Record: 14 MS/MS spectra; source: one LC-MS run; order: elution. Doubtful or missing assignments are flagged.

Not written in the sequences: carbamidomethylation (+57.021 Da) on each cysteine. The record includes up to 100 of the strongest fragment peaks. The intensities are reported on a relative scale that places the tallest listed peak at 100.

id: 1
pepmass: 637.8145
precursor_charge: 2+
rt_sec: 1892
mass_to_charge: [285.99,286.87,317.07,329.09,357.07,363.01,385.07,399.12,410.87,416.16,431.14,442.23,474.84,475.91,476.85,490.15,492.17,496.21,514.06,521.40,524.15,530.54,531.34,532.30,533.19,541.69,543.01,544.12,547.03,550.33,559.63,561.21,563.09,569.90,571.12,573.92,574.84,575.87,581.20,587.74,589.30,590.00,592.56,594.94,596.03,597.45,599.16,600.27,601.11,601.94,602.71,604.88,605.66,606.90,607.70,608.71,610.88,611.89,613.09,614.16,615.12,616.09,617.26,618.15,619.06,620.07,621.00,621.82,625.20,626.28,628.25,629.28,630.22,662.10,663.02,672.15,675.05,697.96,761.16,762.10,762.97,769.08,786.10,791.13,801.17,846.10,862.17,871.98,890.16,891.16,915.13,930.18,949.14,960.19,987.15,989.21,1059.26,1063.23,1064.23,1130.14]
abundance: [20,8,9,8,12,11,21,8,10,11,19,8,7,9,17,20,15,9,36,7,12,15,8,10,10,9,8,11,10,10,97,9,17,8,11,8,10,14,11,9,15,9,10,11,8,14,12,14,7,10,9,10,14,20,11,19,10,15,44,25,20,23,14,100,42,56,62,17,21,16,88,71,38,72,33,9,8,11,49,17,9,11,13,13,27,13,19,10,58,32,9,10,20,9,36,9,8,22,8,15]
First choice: VDAVEVN(deam)GSVER [probable]
Modifications: deamidation on N7
Elemental formula: C52H87N15O22
Mass error: -0.4 ppm
Explained intensity: 22%
Residues the ladder does not order: V1-A3, S9-R12
Ions assigned: y4 = 490.15, y5 = 547.03, y6 = 662.10, y7 = 761.16, y8 = 890.16, b3 = 285.99, b4 = 385.07, b5 = 514.06, b6 = 613.09, a4 = 357.07, y6 isotope = 663.02, y7 isotope = 762.10, y8 isotope = 891.16

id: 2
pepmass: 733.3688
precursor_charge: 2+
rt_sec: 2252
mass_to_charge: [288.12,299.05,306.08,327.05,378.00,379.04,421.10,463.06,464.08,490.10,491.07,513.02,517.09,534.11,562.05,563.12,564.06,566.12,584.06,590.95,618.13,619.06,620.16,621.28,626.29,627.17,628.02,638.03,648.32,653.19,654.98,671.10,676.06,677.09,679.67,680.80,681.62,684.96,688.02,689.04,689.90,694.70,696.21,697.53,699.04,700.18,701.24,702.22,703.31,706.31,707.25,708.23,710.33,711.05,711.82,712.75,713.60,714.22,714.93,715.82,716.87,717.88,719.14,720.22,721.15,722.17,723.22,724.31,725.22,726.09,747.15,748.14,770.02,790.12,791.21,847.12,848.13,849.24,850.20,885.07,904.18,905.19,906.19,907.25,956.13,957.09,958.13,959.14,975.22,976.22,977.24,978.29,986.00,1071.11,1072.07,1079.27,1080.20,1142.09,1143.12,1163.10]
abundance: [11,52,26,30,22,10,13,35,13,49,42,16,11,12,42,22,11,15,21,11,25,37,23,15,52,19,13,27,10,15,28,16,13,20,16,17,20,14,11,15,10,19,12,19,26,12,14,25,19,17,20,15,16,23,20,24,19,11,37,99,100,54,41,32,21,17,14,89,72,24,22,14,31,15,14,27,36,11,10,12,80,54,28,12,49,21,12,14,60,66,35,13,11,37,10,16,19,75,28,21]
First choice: VDYIAGGATQN(deam)SIR [likely] / VDYIAGGATQ(deam)NSIR [unlikely]
Ions assigned (top candidate): y2 = 288.12, y4 = 490.10, y5 = 618.13, y6 = 719.14, y7 = 790.12, y8 = 847.12, y9 = 904.18, y10 = 975.22, y12 2+ = 626.29, b3 = 378.00, b5 = 562.05, b6 = 619.06, b7 = 676.06, b8 = 747.15, b9 = 848.13, b10 = 976.22, a4 = 463.06, a5 = 534.11, parent-H2O 2+ = 724.31, b8 isotope = 748.14, b9 isotope = 849.24, y9 isotope = 905.19, b10 isotope = 977.24

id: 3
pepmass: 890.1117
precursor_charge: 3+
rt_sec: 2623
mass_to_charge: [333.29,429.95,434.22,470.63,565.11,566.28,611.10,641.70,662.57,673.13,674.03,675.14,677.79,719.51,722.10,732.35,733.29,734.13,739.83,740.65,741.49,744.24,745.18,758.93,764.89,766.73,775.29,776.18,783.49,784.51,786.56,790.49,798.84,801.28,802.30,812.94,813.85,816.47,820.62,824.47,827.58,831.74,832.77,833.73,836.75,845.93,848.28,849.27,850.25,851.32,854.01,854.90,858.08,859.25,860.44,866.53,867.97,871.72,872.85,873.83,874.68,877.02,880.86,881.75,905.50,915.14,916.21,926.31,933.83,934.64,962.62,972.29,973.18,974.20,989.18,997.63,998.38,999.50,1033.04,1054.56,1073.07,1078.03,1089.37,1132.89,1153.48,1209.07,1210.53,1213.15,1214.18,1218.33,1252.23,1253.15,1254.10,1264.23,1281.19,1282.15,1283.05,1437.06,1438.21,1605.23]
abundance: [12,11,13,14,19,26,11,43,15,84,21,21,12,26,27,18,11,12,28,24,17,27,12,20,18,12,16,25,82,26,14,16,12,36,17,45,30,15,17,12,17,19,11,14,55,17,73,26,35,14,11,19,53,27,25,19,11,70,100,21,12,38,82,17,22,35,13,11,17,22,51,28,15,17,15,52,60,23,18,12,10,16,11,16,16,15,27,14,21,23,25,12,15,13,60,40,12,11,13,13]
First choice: LASVPAGGGACVAVASGGAAAGGGGAPAAAESK picked at isotope +1 [probable]
Modifications: only the fixed ones
Elemental formula: C110H183N35O40S
Explained intensity: 29%
Residues the ladder does not order: L1-V14, A15-A20, P27-A29, A30-K33
Ions assigned: y4 = 434.22, y7 = 673.13, y8 = 744.24, y9 = 801.28, y10 = 858.08, y11 = 915.14, y12 = 972.29, b14 = 1210.53, b20 2+ = 812.94, b21 2+ = 848.28, b22 2+ = 877.02, b23 2+ = 905.50, b24 2+ = 933.83, b25 2+ = 962.62, b26 2+ = 998.38, y7 isotope = 674.03, y8 isotope = 745.18, y9 isotope = 802.30, y10 isotope = 859.25, y11 isotope = 916.21, y12 isotope = 973.18

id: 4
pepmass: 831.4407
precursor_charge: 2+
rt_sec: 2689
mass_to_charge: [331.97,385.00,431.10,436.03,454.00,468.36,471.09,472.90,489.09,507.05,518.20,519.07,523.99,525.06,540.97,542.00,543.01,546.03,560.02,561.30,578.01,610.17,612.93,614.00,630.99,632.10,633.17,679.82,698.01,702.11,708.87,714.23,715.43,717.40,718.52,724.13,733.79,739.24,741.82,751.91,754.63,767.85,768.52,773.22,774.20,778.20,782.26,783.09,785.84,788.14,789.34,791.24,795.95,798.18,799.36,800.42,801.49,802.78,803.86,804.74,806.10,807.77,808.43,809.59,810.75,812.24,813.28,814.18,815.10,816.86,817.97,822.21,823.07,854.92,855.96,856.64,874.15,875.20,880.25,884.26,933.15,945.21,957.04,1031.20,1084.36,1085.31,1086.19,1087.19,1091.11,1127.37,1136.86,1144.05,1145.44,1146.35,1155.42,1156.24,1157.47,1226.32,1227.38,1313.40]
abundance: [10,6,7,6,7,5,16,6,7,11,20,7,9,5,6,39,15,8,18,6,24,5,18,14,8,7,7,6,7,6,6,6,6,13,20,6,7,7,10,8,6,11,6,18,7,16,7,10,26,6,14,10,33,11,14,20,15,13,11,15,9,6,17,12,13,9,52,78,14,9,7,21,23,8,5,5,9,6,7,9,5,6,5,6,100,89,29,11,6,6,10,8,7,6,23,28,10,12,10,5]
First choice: SSSSSAAPITAAISVGQK [confident]
Modifications: none
Elemental formula: C69H120N20O27
Mass error: +2.2 ppm
Explained intensity: 25%
Termini: one end was not made by the enzyme
Residues the ladder does not order: P8-I9, G16-K18
Ions assigned: y3 = 331.97, y4 = 431.10, y5 = 518.20, y6 = 630.99, y7 = 702.11, y8 = 773.22, y9 = 874.15, y11 = 1084.36, y12 = 1155.42, y13 = 1226.32, b5 = 436.03, b6 = 507.05, b7 = 578.01, b9 = 788.14, b12 = 1031.20, b6-H2O = 489.09, b7-H2O = 560.02, parent-H2O 2+ = 822.21, y5 isotope = 519.07, y8 isotope = 774.20, y9 isotope = 875.20, y13 isotope = 1227.38

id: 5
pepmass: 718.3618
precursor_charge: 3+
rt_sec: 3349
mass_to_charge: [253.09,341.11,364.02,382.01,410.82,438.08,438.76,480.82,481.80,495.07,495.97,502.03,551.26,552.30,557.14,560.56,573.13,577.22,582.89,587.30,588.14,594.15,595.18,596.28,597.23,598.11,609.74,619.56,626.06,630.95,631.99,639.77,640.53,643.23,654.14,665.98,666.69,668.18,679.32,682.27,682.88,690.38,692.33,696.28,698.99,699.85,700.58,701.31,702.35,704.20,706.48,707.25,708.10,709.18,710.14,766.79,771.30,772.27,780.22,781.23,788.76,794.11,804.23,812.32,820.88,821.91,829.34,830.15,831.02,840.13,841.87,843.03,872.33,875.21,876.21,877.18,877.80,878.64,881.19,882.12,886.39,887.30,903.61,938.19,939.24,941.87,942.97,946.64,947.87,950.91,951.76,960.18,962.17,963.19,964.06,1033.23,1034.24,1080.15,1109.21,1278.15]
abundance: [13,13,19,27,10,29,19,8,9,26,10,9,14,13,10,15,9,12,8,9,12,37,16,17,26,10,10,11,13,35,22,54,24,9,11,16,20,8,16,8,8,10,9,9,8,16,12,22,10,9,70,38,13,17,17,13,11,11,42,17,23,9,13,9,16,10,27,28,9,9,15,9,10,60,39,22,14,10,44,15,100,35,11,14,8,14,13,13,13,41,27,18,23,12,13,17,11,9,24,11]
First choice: ESNKPYGAICASPALVLEPH [confident]
Modifications: only the fixed ones
Elemental formula: C95H149N25O30S
Mass error: +0.6 ppm
Explained intensity: 33%
Termini: one end was not made by the enzyme
Residues the ladder does not order: E1-I9, P13-A14, P19-H20
Ions assigned: y2 = 253.09, y3 = 382.01, y4 = 495.07, y5 = 594.15, y6 = 707.25, y8 = 875.21, y9 2+ = 481.80, y11 2+ = 597.23, b9 2+ = 480.82, b10 2+ = 560.56, b11 2+ = 596.28, b12 2+ = 639.77, b15 2+ = 780.22, b17 2+ = 886.39, b18 2+ = 950.91, y3-H2O = 364.02, y4 isotope = 495.97, y5 isotope = 595.18, y6 isotope = 708.10, y8 isotope = 876.21

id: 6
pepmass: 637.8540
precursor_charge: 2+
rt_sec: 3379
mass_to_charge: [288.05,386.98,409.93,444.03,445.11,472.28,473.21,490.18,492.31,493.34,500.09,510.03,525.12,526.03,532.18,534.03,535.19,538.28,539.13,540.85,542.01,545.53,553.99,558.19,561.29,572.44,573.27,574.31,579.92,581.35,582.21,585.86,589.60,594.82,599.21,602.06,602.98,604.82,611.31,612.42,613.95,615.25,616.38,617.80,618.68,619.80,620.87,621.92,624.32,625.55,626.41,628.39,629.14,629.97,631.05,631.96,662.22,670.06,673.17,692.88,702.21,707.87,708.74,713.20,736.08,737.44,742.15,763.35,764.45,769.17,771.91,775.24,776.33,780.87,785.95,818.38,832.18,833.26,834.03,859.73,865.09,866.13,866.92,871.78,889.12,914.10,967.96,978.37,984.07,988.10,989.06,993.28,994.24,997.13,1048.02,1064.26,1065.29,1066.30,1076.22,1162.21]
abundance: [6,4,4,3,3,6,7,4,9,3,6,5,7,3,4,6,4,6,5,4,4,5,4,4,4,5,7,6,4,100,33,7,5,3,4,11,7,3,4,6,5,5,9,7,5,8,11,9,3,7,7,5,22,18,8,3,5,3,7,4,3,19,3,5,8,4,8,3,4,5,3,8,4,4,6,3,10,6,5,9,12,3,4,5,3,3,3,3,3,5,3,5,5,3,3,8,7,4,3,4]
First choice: IPAQEVFETLK [probable]
Modifications: none
Elemental formula: C59H95N13O18
Mass error: +1.3 ppm
Explained intensity: 22%
Residues the ladder does not order: V6-F7, E8-K11
Ions assigned: y4 = 490.18, y6 = 736.08, y7 = 865.09, y8 = 993.28, y9 = 1064.26, y10 2+ = 581.35, b4 = 409.93, b6-NH3 = 620.87, y7 isotope = 866.13

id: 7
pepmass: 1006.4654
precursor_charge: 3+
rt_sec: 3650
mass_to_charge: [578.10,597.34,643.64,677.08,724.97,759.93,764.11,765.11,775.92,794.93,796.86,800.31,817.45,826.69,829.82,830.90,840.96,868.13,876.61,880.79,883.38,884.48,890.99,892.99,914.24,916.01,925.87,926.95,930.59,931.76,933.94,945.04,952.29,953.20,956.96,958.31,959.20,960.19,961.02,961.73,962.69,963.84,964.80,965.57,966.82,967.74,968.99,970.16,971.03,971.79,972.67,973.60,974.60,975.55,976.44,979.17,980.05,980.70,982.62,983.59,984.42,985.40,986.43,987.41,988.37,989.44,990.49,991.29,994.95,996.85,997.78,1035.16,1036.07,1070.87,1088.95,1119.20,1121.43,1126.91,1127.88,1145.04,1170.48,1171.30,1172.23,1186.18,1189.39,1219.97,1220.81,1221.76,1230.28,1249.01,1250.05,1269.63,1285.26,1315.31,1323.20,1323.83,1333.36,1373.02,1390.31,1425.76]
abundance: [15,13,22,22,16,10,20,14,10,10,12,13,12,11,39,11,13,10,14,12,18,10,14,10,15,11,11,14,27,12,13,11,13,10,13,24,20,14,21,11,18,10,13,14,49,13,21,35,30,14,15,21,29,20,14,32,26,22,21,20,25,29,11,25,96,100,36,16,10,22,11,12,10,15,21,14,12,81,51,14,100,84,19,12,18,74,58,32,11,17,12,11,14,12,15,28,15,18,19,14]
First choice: GYEEVVSPNIYNM(ox)QLWETSGHAANYK picked at isotope +1 [likely]
Ions assigned: y14 2+ = 826.69, y15 2+ = 883.38, y19 2+ = 1126.91, y20 2+ = 1170.48, y21 2+ = 1219.97, y22 2+ = 1269.63, b5 = 578.10, b16 2+ = 970.16, b17 2+ = 1035.16

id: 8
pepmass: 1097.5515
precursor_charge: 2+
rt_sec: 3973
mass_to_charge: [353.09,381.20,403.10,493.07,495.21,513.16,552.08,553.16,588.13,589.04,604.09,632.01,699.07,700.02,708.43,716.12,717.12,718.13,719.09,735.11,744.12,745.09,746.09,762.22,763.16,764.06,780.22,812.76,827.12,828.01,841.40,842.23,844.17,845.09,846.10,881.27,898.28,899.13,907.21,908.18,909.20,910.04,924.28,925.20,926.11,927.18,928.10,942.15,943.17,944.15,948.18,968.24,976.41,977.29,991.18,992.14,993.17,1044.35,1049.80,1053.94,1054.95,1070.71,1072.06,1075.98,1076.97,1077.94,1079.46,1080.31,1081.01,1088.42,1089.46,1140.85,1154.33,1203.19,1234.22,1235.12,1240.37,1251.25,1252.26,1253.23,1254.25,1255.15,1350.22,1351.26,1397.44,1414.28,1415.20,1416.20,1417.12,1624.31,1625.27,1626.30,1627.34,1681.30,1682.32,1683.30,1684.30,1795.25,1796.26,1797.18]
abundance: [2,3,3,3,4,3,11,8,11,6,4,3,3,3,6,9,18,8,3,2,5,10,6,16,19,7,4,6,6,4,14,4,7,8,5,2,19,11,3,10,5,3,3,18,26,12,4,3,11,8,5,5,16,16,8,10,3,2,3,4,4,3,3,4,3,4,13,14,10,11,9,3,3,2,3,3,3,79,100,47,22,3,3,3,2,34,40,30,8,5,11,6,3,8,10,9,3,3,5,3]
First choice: QIGVN(deam)GPIYPYFQQGQLDR [likely] / Q(deam)IGVNGPIYPYFQQGQLDR [unlikely]
Ions assigned (top candidate): y3 = 403.10, y5 = 588.13, y6 = 716.12, y7 = 844.17, y8 = 991.18, y9 = 1154.33, y10 = 1251.25, y11 = 1414.28, y13 2+ = 812.76, y14 2+ = 841.40, y16 2+ = 948.18, b8 = 780.22, b9 = 943.17, b11 = 1203.19, b12 = 1350.22, y7-NH3 = 827.12, y10-NH3 = 1234.22, y11-NH3 = 1397.44, b6-H2O = 552.08, b8-H2O = 762.22, b8-NH3 = 763.16, b9-H2O = 925.20, b9-NH3 = 926.11, parent-H2O 2+ = 1088.42, b8-NH3 isotope = 764.06, y7-NH3 isotope = 828.01, b9-NH3 isotope = 927.18, b9 isotope = 944.15

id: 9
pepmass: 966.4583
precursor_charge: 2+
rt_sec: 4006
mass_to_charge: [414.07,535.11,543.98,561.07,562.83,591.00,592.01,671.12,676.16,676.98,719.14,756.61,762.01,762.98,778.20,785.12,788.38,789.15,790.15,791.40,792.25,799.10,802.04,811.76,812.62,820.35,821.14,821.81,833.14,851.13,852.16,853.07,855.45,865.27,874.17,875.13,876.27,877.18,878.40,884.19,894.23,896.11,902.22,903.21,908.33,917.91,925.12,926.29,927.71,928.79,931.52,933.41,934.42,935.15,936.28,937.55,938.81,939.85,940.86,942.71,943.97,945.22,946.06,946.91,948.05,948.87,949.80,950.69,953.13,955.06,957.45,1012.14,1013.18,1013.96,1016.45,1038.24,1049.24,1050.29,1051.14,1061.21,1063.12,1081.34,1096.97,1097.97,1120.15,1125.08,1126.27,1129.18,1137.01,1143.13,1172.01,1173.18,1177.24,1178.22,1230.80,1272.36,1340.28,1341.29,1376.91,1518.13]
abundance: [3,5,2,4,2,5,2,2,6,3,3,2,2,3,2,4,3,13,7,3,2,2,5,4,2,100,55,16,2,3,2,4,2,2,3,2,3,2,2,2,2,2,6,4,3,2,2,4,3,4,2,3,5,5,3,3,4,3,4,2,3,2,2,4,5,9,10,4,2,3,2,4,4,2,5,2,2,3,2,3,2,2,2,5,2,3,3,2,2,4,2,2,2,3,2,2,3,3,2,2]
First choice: EYPN(deam)SYQFIIDM(ox)PGLK [likely] / EYPNSYQ(deam)FIIDM(ox)PGLK [unlikely]
Ions assigned (top candidate): y4 = 414.07, y5 = 561.07, y6 = 676.16, y7 = 789.15, y14 2+ = 820.35, b8-H2O = 1012.14, y6 isotope = 676.98, y7 isotope = 790.15

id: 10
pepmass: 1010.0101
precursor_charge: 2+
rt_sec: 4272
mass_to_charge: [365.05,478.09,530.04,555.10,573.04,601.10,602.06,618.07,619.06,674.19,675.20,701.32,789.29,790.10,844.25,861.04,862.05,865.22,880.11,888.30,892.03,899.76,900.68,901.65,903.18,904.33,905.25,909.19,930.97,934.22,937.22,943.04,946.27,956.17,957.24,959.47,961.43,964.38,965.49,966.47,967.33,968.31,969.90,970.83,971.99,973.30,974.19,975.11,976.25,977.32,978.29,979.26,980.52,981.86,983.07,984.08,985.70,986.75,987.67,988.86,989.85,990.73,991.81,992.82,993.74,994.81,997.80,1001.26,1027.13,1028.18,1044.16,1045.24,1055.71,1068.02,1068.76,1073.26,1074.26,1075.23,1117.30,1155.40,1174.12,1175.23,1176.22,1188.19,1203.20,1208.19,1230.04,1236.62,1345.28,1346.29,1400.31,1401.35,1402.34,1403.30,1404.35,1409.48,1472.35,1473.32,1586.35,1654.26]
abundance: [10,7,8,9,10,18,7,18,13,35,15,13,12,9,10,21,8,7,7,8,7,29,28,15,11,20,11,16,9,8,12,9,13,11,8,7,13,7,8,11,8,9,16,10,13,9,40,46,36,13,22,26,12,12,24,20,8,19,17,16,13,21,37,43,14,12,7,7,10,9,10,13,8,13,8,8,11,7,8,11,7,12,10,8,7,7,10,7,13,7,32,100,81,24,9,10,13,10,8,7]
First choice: FDGLNAPETVAN(deam)DPVIAFK [possible] / FDGLN(deam)APETVANDPVIAFK [unlikely]
Ions assigned (top candidate): y3 = 365.05, y4 = 478.09, y6 = 674.19, y7 = 789.29, y8 = 904.33, y9 = 975.11, y10 = 1074.26, y13 = 1401.35, y13 2+ = 701.32, b6 = 618.07, b8 = 844.25, b10 = 1044.16, b13 = 1345.28, b5-NH3 = 530.04, b6-NH3 = 601.10, b6-NH3 isotope = 602.06, y6 isotope = 675.20, y8 isotope = 905.25, y9 isotope = 976.25, y10 isotope = 1075.23, b13 isotope = 1346.29, y13 isotope = 1402.34

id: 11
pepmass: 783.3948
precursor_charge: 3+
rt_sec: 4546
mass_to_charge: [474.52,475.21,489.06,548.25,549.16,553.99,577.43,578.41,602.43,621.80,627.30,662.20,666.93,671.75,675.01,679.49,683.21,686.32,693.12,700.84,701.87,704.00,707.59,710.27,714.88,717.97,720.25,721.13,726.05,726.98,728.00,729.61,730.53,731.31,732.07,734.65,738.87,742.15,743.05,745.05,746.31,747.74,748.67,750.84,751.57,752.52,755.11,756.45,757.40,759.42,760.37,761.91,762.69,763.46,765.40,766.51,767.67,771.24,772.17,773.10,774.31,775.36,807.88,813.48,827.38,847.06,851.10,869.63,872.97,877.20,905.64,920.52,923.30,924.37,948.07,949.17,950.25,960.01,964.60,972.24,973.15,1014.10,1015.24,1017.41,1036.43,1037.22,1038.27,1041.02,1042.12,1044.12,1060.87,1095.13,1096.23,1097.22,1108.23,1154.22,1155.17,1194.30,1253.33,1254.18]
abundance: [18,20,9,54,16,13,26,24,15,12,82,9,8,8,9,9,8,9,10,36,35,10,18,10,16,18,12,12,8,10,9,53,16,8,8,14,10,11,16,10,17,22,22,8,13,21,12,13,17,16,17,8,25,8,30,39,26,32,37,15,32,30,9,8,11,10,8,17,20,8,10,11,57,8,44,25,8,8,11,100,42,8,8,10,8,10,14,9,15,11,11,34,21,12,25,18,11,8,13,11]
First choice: VQNVIEDDQIVFPEEAVFEK [unlikely]
Ions assigned: y9 2+ = 548.25, b11 2+ = 627.30, b12 2+ = 700.84, b18 2+ = 1037.22

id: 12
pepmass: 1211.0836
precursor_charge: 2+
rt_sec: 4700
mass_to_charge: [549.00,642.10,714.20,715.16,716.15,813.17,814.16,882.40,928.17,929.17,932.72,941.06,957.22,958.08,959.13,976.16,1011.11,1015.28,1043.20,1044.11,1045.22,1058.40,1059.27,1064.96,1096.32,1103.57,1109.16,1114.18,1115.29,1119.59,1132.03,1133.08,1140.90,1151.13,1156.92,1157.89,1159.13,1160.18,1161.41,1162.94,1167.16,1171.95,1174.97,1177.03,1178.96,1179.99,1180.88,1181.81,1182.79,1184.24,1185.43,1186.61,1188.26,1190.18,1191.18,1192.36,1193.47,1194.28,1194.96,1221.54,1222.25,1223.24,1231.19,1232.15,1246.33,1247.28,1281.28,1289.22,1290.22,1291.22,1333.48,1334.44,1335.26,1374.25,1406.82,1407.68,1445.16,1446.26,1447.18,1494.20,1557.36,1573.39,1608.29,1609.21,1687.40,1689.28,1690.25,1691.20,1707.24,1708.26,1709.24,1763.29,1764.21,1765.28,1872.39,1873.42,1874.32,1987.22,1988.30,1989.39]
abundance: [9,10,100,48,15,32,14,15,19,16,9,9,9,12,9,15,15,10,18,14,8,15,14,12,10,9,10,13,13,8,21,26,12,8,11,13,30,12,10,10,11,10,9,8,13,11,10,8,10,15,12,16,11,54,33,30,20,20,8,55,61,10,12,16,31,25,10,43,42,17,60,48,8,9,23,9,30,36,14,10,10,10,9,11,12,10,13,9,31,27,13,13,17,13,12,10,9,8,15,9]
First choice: TGFQN(deam)GELQGVVFDDVPEALER [likely] / TGFQNGELQ(deam)GVVFDDVPEALER [unlikely]
Ions assigned (top candidate): y6 = 714.20, y7 = 813.17, y8 = 928.17, y9 = 1043.20, y10 = 1190.18, y11 = 1289.22, y14 = 1573.39, y19 2+ = 1058.40, b5 = 549.00, b9 = 976.16, b12 = 1231.19, b15 = 1608.29, y21-H2O 2+ = 1151.13, b9-H2O = 958.08, b10-H2O = 1015.28, b11-H2O = 1114.18, b11-NH3 = 1115.29, y6 isotope = 715.16, y7 isotope = 814.16, y9 isotope = 1044.11, y10 isotope = 1191.18, y11 isotope = 1290.22, b15 isotope = 1609.21

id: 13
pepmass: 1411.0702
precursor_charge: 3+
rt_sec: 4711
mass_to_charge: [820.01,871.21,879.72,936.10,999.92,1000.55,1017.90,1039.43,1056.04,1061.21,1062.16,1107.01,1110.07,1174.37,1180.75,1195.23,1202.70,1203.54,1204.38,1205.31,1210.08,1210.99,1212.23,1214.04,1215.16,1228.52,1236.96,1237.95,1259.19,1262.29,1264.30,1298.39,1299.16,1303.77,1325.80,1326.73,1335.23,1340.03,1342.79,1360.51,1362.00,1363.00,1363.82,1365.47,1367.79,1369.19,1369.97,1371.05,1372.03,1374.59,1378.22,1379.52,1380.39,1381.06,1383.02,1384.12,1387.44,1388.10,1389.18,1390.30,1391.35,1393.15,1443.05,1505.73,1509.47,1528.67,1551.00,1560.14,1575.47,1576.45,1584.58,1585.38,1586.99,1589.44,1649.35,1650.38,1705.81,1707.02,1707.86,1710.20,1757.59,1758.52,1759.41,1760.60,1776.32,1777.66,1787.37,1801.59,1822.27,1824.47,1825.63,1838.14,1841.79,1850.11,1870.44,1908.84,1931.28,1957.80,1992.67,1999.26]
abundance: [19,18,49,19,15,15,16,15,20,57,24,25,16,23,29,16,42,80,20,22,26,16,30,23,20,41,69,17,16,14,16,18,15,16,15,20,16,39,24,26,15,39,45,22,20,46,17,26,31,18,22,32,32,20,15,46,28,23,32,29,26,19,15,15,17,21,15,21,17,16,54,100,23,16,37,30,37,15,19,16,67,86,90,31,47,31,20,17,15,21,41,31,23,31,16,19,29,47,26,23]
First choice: LAVSNATYIKPWCPTVQ(deam)STIQLPTGISQISDQTVDVAAR picked at isotope +1 [unlikely] / LAVSNATYIKPWCPTVQSTIQLPTGISQ(deam)ISDQTVDVAAR picked at isotope +1 [unlikely] / LAVSN(deam)ATYIKPWCPTVQSTIQLPTGISQISDQTVDVAAR picked at isotope +1 [unlikely] / LAVSNATYIKPWCPTVQSTIQ(deam)LPTGISQISDQTVDVAAR picked at isotope +1 [unlikely]
Ions assigned (top candidate): y10 = 1061.21, y11 = 1174.37, y17 = 1757.59, y19 2+ = 999.92, y21 2+ = 1107.01, y24 2+ = 1264.30, y26 2+ = 1363.82, y30 2+ = 1649.35, y31 2+ = 1705.81, y32 2+ = 1787.37, y33 2+ = 1838.14, b8 = 820.01, b16 = 1801.59, b21 2+ = 1180.75, b22 2+ = 1236.96, b28 2+ = 1528.67, b34 2+ = 1850.11, b36 2+ = 1957.80, b37 2+ = 1992.67, b29 2+ or y29 2+ = 1585.38, y10 isotope = 1062.16, y17 isotope = 1758.52

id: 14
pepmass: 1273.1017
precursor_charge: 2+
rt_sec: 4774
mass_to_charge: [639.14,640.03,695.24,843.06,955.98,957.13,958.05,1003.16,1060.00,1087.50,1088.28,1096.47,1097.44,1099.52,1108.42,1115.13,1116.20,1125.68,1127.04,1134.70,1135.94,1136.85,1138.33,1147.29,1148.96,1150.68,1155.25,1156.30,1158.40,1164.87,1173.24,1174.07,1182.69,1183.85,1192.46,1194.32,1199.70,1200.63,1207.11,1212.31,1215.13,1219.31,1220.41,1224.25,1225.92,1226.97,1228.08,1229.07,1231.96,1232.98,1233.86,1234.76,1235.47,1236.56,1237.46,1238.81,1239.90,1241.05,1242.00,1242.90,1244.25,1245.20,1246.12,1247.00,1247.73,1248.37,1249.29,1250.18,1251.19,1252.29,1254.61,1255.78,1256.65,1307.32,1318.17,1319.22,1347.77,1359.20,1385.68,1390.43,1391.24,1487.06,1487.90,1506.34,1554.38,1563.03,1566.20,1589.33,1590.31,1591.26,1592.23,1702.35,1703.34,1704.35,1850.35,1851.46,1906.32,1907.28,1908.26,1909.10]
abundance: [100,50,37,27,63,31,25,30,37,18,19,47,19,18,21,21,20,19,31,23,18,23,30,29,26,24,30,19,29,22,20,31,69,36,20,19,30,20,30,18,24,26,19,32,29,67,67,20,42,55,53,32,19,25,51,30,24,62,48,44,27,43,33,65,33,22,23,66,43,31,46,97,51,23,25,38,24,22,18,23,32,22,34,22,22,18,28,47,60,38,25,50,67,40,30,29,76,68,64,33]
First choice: IEHTDVPLSYYTGILGM(ox)PGMTAY [possible] / IEHTDVPLSYYTGLLGM(ox)PGMTAY [unlikely]
Ions assigned (top candidate): y6 = 639.14, y8 = 843.06, y13 = 1390.43, b6 = 695.24, b10 = 1155.25, y11-H2O = 1108.42, y6 isotope = 640.03, b10 isotope = 1156.30

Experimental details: Protease used: trypsin. Fragmentation = CID. Low-resolution MS/MS; allow 0.5 m/z on fragment masses.